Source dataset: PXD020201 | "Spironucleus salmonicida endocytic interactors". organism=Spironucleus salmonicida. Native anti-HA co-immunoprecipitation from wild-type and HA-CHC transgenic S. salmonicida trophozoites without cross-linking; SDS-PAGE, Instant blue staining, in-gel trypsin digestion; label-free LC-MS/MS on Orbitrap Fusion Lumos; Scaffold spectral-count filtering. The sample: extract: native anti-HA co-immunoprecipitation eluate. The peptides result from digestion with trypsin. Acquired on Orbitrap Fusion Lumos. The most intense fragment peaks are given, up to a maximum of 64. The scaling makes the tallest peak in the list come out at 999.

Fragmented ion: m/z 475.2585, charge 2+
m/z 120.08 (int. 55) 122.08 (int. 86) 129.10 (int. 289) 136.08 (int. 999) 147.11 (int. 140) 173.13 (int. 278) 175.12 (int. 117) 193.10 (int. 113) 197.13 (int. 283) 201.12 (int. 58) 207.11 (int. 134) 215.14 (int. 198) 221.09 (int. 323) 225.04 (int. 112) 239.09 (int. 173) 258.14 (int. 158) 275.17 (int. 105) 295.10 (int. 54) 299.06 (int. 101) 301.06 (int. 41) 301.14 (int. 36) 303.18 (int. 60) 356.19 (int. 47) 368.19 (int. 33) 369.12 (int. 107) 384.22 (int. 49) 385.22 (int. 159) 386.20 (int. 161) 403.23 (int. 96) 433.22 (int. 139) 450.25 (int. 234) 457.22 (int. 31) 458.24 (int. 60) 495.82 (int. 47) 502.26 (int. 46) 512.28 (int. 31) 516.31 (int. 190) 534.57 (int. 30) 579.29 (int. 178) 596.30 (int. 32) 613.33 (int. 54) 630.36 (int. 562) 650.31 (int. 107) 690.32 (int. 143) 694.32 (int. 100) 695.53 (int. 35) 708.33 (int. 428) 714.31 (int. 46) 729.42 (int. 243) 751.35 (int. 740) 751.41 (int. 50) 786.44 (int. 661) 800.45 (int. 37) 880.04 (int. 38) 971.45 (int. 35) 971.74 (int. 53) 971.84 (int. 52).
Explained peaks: 129.10: y1-H2O; 136.08: imm Y; 147.11: y1; 193.10: a2; 221.09: b2; 258.14: y2-NH3; 275.17: y2; 356.19: int NLQ; 384.22: int GVNL; 385.22: y3-H2O; 386.20: y3-NH3; 403.23: y3; 516.31: y4; 613.33: y5-NH3; 630.36: y5; 729.42: y6; 786.44: y7
Proposed sequence: YGVNLQQK (99%)
Mods: none
Molecular formula: C42H68N12O13
Calculated monoisotopic mass: 948.5029 Da
Backbone bonds with an ion: 7 of 7
Stretches of unproven order: none